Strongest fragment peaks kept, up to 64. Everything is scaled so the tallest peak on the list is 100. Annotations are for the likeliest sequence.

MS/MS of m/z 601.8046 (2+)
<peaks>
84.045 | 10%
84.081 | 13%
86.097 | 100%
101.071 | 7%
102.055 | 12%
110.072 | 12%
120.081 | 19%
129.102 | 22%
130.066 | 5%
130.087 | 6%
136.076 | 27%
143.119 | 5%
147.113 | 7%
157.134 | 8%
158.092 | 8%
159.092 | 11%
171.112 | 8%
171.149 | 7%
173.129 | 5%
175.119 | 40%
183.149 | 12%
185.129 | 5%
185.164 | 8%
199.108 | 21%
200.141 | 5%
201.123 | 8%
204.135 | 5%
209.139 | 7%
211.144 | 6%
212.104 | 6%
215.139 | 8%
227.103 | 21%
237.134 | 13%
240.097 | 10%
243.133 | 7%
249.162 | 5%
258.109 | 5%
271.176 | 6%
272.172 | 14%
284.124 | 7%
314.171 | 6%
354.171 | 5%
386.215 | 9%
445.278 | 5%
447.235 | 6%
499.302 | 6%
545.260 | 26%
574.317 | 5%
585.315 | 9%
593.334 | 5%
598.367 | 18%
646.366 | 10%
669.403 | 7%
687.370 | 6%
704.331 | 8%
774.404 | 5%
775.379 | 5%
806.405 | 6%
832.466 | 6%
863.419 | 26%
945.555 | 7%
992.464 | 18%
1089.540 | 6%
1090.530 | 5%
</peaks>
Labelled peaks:
175.119 → y1 +R
272.172 → y2 +P
386.215 → y3 +N
499.302 → y4 +L
646.366 → y5 +F
806.405 → y6 +C[Carbamidomethyl]
863.419 → y7 +G
992.464 → y8 +E
545.260 → y9(2+) +P
211.144 → b2 +IP
158.092 → y1-NH3
183.149 → a2
199.108 → internal-PE-CO
212.104 → internal-NP
227.103 → internal-PE
284.124 → internal-PEG
84.045 → Imm-E-H2O
86.097 → Imm-L/I
102.055 → Imm-E
120.081 → Imm-F
Putative peptide: IPEGC[Carbamidomethyl]FLNPR, secure
Mods: carbamidomethylation on C5 | Chemical formula: C53H83N15O15S | Monoisotopic mass: 1201.5914 Da | Mass error: +2.7 ppm | Bonds covered: 9 of 9 | Observed mass: 1201.595 Da | Order taken from the database: none

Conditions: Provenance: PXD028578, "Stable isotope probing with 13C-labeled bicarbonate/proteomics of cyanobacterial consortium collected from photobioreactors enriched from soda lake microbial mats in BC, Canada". Cell pellets lysed in SDT buffer with bead beating and heating; FASP tryptic digestion; nanoLC on 50 cm PepMap C18 column, 260 min gradient, Q Exactive Plus Orbitrap; 13C/12C of peptides by Calis-p. Experimental condition: organism: cyanobacterial consortium (Candidatus Phormidium alkaliphilum with heterotrophic bacteria); material: cell pellet; treatment: 13C-bicarbonate (2% 13C); setting: stirred photobioreactor, 16:8 h light:dark. Proteins were subjected to digestion with trypsin. The method of fragmentation was HCD.